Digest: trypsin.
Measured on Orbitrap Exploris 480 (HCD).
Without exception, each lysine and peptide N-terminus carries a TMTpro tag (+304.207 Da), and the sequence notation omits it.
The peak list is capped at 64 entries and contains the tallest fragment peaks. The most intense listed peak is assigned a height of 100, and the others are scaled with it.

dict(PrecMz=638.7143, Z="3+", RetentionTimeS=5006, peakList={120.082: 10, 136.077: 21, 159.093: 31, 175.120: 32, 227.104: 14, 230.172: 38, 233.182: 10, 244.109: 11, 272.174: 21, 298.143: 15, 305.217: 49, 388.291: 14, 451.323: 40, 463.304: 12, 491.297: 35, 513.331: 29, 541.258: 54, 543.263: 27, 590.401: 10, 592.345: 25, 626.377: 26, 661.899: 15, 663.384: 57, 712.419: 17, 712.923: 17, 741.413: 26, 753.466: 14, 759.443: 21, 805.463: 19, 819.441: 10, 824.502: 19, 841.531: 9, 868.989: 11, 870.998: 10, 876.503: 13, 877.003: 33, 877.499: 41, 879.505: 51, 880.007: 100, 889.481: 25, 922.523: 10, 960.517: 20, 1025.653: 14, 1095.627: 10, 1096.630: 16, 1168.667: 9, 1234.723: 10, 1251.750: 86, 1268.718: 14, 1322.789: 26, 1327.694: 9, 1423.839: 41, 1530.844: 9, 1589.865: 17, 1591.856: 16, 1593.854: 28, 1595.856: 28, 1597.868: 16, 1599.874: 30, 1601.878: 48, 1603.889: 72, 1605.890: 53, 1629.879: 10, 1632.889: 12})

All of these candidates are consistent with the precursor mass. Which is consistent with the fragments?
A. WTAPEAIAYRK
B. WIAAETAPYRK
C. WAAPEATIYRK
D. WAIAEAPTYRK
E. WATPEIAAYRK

A
Matched b and y ions by option: 15 for A, 5 for B, 4 for C, 5 for D and 11 for E.

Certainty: 99%
Peak annotations: 136.077 Imm-Y, 159.093 Imm-W, 298.143 internal APE, 305.217 cleaved tag, 451.323 y1, 463.304 a1, 491.297 b1, 513.331 y6^2, 590.401 y2-NH3, 592.345 b2, 626.377 y8^2, 661.899 y9^2, 663.384 b3, 712.419 y10^2, 712.923 y10^2 13C, 753.466 y3-NH3, 824.502 y4-NH3, 841.531 y4, 889.481 b5, 960.517 b6, 1025.653 y6, 1234.723 y8-NH3, 1251.750 y8, 1322.789 y9, 1423.839 y10